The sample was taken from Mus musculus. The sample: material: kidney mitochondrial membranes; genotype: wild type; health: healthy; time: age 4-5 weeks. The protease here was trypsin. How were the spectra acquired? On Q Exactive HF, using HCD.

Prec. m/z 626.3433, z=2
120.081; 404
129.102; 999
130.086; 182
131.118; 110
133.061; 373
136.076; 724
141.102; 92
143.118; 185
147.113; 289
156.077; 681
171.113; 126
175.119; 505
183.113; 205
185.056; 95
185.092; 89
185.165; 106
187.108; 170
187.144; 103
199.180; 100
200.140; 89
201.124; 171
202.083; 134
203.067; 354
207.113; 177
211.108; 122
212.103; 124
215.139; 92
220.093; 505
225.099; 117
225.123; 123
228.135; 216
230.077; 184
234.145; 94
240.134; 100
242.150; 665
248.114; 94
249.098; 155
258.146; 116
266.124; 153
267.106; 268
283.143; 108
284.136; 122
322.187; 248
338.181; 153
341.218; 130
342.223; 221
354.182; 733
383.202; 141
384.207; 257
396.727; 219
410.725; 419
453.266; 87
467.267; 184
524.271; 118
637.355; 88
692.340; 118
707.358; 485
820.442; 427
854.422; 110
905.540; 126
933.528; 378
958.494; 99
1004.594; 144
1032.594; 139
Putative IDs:
1. RHQGIDILVSN 99%
Mods: none | Molecular formula: C53H90N18O17 | Error: -0.9 ppm | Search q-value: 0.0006 | Species: Mus musculus
Interpreted peaks:
120.081; 404 "unknown"
129.102; 999 "unknown"
130.086; 182 "unknown"
131.118; 110 "unknown"
133.061; 373 "y1"
136.076; 724 "unknown"
141.102; 92 "unknown"
143.118; 185 "unknown"
147.113; 289 "unknown"
156.077; 681 "unknown"
171.113; 126 "unknown"
175.119; 505 "unknown"
183.113; 205 "unknown"
185.056; 95 "unknown"
185.092; 89 "unknown"
185.165; 106 "unknown"
187.108; 170 "unknown"
187.144; 103 "unknown"
199.180; 100 "unknown"
200.140; 89 "unknown"
201.124; 171 "unknown"
202.083; 134 "y2-18"
203.067; 354 "y2-17"
207.113; 177 "unknown"
211.108; 122 "unknown"
212.103; 124 "unknown"
215.139; 92 "unknown"
220.093; 505 "y2"
225.099; 117 "unknown"
225.123; 123 "unknown"
228.135; 216 "unknown"
230.077; 184 "unknown"
234.145; 94 "unknown"
240.134; 100 "unknown"
242.150; 665 "unknown"
248.114; 94 "unknown"
249.098; 155 "unknown"
258.146; 116 "unknown"
266.124; 153 "unknown"
267.106; 268 "unknown"
283.143; 108 "unknown"
284.136; 122 "unknown"
322.187; 248 "unknown"
338.181; 153 "unknown"
341.218; 130 "unknown"
342.223; 221 "unknown"
354.182; 733 "b6^2"
383.202; 141 "unknown"
384.207; 257 "unknown"
396.727; 219 "unknown"
410.725; 419 "b7^2"
453.266; 87 "unknown"
467.267; 184 "b8^2"
524.271; 118 "unknown"
637.355; 88 "unknown"
692.340; 118 "unknown"
707.358; 485 "b6"
820.442; 427 "b7"
854.422; 110 "unknown"
905.540; 126 "unknown"
933.528; 378 "b8"
958.494; 99 "unknown"
1004.594; 144 "a9"
1032.594; 139 "b9"